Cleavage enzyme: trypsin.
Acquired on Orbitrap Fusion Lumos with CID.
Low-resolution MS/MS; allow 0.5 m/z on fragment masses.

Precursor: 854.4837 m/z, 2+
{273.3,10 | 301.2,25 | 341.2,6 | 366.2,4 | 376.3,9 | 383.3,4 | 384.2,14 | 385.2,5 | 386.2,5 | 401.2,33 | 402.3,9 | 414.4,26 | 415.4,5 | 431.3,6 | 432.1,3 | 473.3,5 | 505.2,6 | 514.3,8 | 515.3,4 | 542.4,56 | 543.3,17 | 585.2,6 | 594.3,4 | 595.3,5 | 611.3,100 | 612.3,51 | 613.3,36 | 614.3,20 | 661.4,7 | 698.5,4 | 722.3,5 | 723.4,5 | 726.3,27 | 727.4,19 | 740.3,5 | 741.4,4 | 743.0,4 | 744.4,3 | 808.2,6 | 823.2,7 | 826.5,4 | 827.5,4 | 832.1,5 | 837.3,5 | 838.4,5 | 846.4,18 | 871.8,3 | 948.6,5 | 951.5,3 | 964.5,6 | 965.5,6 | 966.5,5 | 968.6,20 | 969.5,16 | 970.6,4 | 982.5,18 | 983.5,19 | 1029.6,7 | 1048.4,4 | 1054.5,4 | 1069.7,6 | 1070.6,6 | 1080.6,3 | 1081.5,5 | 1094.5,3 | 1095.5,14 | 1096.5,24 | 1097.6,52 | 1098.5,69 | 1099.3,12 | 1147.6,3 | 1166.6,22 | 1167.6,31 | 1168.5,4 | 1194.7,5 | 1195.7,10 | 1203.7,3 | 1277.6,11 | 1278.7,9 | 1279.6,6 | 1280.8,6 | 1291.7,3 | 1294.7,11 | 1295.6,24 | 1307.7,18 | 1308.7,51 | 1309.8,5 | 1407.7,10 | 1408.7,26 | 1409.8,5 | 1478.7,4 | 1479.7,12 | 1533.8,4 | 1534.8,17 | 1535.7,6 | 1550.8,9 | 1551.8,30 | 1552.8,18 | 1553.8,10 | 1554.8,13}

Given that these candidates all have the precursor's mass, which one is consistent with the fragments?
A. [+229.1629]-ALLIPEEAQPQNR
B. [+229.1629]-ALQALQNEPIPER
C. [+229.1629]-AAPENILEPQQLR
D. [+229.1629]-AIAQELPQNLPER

The peptide is [+229.1629]-ALQALQNEPIPER (B). Matched b and y ions by option: 8 for A, 19 for B, 4 for C and 14 for D.

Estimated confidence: 99%
Fragment assignments: y3 = 401.2, y4 = 514.3, y5 = 611.3, y6 = 740.3, y8 = 982.5, y9 = 1095.5, y10 = 1166.6, y11 = 1294.7, y12 = 1407.7, b1 = 301.2, b2 = 414.4, b3 = 542.4, b5 = 726.3, b7 = 968.6, b8 = 1097.6, b9 = 1194.7, b10 = 1307.7, b12 = 1533.8, y3-H2O = 383.3, y3-NH3 = 384.2, y5-NH3 = 594.3, y6-H2O = 722.3, y6-NH3 = 723.4, y8-H2O = 964.5, y8-NH3 = 965.5, y11-NH3 = 1277.6, b4-H2O = 595.3, b7-NH3 = 951.5, b8-NH3 = 1080.6, a1 = 273.3, a2 = 386.2, a5 = 698.5, a6 = 826.5, y3 M+1 = 402.3, b2 M+1 = 415.4, b3 M+1 = 543.3, y5 M+1 = 612.3, y8-NH3 M+1 = 966.5, y11-NH3 M+1 = 1278.7